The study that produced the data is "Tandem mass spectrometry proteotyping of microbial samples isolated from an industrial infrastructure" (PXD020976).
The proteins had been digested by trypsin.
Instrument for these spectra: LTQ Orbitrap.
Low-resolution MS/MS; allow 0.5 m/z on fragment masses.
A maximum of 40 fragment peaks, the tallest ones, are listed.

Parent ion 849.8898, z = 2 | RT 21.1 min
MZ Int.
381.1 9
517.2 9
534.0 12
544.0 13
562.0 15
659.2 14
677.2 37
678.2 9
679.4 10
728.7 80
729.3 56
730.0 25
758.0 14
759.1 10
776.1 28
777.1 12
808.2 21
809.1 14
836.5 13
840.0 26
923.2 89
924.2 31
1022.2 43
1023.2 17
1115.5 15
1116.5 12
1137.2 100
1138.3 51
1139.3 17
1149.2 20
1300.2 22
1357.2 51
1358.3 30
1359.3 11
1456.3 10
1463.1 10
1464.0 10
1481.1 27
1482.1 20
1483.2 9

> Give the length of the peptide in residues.
Residue count: 15.

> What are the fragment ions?
b4-H2O 381.1
y5 517.2
a5 534.0
b5-H2O 544.0
b5 562.0
b6-H2O or y6-H2O 659.2
y6 or b6 677.2
y12^2+ 679.4
y13^2+ 728.7
b7-H2O 758.0
b7 776.1
b7 13C 777.1
y7 808.2
y8 923.2
y8 13C 924.2
y9 1022.2
y9 13C 1023.2
y10 1137.2
y10 13C 1138.3
y11 1300.2
y12 1357.2
y12 13C 1358.3
y13 1456.3

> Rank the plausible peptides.
EIVGYDVDMC[+57.0215]DAIAK
Reliability: confident

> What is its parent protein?
Transporter substrate-binding domain-containing protein (GJQ57_09355, A0A7X2HLS2, Ralstonia pickettii), residues 61 to 75; it is shared, with other genes numbering 3.